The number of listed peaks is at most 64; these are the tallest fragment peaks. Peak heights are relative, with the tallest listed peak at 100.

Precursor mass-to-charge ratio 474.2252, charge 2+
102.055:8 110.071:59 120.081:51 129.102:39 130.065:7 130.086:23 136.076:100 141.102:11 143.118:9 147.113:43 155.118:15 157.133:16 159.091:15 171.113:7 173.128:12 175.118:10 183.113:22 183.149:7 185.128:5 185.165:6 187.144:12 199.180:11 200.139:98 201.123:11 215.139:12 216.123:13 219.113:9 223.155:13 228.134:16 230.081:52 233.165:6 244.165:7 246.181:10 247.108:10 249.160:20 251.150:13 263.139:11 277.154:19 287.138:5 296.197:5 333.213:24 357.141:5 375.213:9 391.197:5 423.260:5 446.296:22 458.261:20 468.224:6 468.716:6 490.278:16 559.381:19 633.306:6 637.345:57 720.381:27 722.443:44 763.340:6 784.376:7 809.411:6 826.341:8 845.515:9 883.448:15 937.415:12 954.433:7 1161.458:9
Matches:
- YM[Oxidation]FARPF - 70%
Observed mass: 946.436 Da
Assignments: imm. F at 120.081, imm. Y at 136.076, b(2)-CH4SO at 247.108, y(2) at 263.139, int. FAR at 375.213, y(4) at 490.278, y(5) at 637.345, y(6)-CH4SO at 720.381, y(6) at 784.376

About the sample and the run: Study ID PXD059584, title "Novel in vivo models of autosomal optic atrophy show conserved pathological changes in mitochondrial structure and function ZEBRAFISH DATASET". Organism of origin: Danio rerio. Conditions of this sample: material: larval heads. Cleavage enzyme: trypsin. The spectra were recorded on Q Exactive. Fragment peaks have been charge-reduced to 1+ wherever their charge could be determined.